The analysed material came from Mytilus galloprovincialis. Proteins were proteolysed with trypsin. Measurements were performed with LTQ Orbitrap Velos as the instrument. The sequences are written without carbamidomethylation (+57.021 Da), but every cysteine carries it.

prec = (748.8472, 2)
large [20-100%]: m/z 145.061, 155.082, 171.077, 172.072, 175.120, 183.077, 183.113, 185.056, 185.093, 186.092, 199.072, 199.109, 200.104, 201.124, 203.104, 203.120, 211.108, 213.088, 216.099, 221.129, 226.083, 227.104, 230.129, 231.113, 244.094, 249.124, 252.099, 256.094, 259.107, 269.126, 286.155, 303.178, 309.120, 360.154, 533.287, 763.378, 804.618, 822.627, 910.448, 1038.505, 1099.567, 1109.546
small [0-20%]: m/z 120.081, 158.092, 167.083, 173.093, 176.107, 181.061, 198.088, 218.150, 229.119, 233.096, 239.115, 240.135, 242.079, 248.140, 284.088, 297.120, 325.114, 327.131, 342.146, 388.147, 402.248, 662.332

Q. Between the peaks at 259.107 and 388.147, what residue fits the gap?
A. Taking the difference yields 129.040, in agreement with glutamate (E), residue mass 129.043.

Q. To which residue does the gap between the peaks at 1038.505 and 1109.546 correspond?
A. Difference 71.041, in line with alanine (A) (residue mass 71.037).

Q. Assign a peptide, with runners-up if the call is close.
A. SGNEAQFTEMVQR
Estimated probability: 99%

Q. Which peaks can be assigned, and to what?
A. 175.120 = y(1) | 259.107 = b(3) | 360.154 = a(4) | 910.448 = y(7) | 763.378 = y(6) | 1038.505 = y(8) | 533.287 = y(4) | 1109.546 = y(9) | 286.155 = y(2)-NH3 | 303.178 = y(2) | 145.061 = b(2) | 120.081 = F immonium | 402.248 = y(3) | 158.092 = y(1)-NH3 | 388.147 = b(4) | 662.332 = y(5) | 242.079 = b(3)-NH3

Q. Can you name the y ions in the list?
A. y1, y2, y3, y4, y5, y6, y7, y8 and y9.

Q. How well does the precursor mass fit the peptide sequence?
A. Theoretical m/z = 748.8435, thus error = +4.9 ppm.

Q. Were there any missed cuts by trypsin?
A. No.

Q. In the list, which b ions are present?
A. b2, b3 and b4.